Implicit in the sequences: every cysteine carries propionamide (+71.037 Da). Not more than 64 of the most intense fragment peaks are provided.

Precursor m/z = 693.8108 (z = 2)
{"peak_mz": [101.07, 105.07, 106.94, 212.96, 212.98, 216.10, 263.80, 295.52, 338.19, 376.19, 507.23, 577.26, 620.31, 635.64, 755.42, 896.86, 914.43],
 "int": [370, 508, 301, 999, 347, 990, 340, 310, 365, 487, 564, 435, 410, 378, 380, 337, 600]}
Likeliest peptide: SQQEFM(ox)LMNSR
Estimated confidence: high, 99%
Alternative assignments: none in contention
PTMs: oxidation on M6
Monoisotopic mass: 1385.6068 Da
Cleavages seen: 5 of 10
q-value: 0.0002
From protein: Plasminogen receptor with a C-terminal lysine (PLGRKT, F6Q722)
Species: Bos taurus
Observed mass: 1385.607 Da
Stretches of unproven order: S1-Q2, Q3-E4, F5-M6, N9-R11
Peak assignments:
immonium Q 101.07
b2 216.10
y3 376.19
y4 507.23
y9-H2O^2 577.26
y5 620.31
y7 914.43

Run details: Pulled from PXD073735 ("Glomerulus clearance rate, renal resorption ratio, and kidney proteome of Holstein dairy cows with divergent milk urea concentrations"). Biological source: Bos taurus. Sample details: strain: German Holstein; material: kidney cortex and medulla; medium: total mixed ration, 15% crude protein. The protein sample was treated with trypsin for digestion. Data acquired on Q Exactive HF.